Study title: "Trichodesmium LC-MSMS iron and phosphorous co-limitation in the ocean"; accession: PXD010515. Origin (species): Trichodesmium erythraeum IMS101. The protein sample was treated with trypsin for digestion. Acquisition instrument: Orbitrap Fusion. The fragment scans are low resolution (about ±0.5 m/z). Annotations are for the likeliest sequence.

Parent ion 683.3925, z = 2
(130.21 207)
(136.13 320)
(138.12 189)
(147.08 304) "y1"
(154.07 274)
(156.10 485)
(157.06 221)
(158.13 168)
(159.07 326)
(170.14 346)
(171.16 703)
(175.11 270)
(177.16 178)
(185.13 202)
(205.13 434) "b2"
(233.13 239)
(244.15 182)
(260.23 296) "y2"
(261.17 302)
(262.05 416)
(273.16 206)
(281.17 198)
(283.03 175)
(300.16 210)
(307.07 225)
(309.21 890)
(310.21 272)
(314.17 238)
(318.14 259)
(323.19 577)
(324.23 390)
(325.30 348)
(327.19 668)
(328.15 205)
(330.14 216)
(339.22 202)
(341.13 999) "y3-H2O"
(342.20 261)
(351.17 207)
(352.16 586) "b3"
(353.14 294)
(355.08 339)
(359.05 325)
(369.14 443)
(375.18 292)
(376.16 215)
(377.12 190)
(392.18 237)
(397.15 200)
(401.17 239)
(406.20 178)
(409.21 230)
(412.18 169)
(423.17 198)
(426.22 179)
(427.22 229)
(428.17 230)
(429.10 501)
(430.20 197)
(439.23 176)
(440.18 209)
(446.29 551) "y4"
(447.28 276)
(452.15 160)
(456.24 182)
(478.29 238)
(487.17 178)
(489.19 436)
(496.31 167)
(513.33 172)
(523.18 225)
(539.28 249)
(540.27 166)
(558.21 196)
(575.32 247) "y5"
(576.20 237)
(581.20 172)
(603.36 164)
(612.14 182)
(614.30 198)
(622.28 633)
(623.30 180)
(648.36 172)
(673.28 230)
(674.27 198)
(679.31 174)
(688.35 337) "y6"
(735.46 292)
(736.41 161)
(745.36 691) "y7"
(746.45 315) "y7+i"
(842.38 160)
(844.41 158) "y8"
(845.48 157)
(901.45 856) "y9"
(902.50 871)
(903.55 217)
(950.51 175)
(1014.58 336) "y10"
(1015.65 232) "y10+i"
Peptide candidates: {"FGFLGVGLESVLK": "99%"}
Modifications: none | Precursor error: +0.0 ppm | Explained intensity: 21% | Bond coverage: 10 of 12 | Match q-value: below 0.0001 | Source protein: Polysaccharide pyruvyl transferase domain-containing protein (Tery_0147, Q11A32) | Neutral mass: 1364.770 Da